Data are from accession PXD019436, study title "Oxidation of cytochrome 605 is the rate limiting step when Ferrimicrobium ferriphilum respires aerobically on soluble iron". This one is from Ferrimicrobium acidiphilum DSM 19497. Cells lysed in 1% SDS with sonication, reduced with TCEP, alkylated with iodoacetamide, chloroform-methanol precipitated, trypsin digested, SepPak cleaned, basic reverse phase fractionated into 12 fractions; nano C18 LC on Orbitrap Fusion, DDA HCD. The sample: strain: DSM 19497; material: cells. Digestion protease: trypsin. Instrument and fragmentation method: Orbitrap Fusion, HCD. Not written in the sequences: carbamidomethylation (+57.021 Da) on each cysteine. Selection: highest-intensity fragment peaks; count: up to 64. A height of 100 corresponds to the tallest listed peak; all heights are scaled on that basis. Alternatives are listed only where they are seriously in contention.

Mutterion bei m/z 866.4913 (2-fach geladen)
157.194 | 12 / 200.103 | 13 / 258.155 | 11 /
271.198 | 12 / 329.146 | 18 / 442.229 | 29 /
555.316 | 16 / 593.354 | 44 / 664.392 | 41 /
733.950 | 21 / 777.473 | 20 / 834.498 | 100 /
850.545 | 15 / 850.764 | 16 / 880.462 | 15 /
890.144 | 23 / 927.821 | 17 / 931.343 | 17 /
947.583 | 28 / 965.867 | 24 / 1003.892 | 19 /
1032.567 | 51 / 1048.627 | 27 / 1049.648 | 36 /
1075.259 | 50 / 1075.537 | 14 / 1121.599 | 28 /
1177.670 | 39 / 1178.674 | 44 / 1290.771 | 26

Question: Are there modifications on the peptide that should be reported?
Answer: The answer is no.

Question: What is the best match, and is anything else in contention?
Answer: {"AQELLETLGLAPIAHR": 0.99}

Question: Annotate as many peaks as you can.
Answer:
200.103,b2
329.146,b3
442.229,b4
555.316,b5
593.354,y5
664.392,y6
777.473,y7
834.498,y8
947.583,y9
1048.627,y10
1177.670,y11
1178.674,y11 isotope
1290.771,y12

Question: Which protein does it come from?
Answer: Lipoprotein-releasing system ATP-binding protein LolD (lolD, A0A0D8FTW8), residues 127 to 142.

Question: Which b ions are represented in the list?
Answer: b2, b3, b4 and b5.